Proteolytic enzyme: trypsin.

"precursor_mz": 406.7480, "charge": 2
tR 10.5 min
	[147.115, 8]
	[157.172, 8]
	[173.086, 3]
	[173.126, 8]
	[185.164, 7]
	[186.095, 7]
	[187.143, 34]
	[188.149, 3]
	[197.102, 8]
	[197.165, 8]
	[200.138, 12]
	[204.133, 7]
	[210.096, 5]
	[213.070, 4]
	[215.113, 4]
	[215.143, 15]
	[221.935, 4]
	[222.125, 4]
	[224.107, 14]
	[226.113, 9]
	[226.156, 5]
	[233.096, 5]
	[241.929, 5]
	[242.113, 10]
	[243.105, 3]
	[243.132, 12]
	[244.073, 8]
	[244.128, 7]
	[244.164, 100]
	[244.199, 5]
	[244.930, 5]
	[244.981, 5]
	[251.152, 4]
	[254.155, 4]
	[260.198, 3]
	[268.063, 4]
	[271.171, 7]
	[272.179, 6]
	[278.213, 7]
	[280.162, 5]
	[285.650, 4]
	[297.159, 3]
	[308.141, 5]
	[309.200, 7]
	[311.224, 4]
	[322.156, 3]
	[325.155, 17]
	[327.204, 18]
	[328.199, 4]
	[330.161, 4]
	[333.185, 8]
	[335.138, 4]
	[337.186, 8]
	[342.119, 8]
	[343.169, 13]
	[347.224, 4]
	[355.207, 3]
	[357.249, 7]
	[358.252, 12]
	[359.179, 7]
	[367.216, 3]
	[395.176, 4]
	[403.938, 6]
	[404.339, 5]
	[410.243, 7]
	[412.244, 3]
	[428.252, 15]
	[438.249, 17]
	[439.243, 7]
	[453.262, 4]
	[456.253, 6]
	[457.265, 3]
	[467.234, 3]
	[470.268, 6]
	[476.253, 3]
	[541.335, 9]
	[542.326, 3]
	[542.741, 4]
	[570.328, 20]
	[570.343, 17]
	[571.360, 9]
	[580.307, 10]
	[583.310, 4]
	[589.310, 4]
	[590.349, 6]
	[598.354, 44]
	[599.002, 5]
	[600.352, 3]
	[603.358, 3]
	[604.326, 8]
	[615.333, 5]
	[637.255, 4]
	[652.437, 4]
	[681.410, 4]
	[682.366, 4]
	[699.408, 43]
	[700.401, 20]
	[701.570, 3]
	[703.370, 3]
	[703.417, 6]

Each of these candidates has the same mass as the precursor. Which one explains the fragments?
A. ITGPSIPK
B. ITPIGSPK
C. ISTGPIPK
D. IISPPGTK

A, that is, ITGPSIPK.

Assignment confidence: confident, 99%
Annotated peaks: 147.12: y1; 244.16: y2; 357.25: y3; 541.34: y5; 271.17: y5^2; 598.35: y6; 699.41: y7; 215.14: b2; 456.25: b5; 226.16: y2-H2O; 681.41: y7-H2O; 682.37: y7-NH3; 254.16: b3-H2O; 438.25: b5-H2O; 187.14: a2; 428.25: a5; 224.11: int GPS-H2O; 242.11: int GPS; 188.15: a2+i; 700.40: y7+i